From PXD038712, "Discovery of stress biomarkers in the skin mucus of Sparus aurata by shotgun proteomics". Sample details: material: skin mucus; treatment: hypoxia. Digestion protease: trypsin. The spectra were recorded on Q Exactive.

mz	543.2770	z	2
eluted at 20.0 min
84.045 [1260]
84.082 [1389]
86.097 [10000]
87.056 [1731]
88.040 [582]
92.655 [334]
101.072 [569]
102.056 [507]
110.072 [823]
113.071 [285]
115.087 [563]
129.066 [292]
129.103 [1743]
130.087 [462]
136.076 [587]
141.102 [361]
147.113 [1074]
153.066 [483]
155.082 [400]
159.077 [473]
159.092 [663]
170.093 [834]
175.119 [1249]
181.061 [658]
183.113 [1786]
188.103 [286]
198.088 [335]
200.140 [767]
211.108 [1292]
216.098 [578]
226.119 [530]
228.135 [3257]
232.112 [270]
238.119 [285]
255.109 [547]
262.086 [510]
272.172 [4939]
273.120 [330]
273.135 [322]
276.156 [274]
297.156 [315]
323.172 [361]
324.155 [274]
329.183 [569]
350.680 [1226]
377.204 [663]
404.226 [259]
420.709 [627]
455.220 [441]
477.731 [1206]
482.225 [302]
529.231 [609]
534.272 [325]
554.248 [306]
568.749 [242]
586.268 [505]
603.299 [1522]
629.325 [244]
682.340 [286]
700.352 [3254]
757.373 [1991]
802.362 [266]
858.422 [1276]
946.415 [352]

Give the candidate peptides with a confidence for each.
LNTGPPETEK (99%)

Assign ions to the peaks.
[(84.045, "imm E-H2O"), (84.082, "imm K-NH3"), (86.097, "imm L/I"), (87.056, "imm N"), (102.056, "imm E"), (129.103, "y1-H2O"), (130.087, "y1-NH3"), (147.113, "y1"), (155.082, "internal-GP"), (188.103, "internal-NT-CO"), (198.088, "internal-NT-H2O"), (200.140, "a2"), (211.108, "b2-NH3"), (216.098, "internal-NT"), (228.135, "b2"), (276.156, "y2"), (324.155, "internal-PPE"), (329.183, "b3"), (350.680, "y6++"), (377.204, "y3"), (420.709, "y8-H2O++"), (477.731, "y9-H2O++"), (534.272, "precursor-H2O++"), (554.248, "internal-PPETE"), (586.268, "y5-NH3"), (603.299, "y5"), (682.340, "y6-H2O"), (700.352, "y6"), (757.373, "y7"), (858.422, "y8")]
Probably co-isolated: ASNWPQGSC(cam)THTQR/3 at m/z 543.91, with b2 159.077, y1 175.119, b3 273.120, y3 404.226, y6 802.362, y8 946.415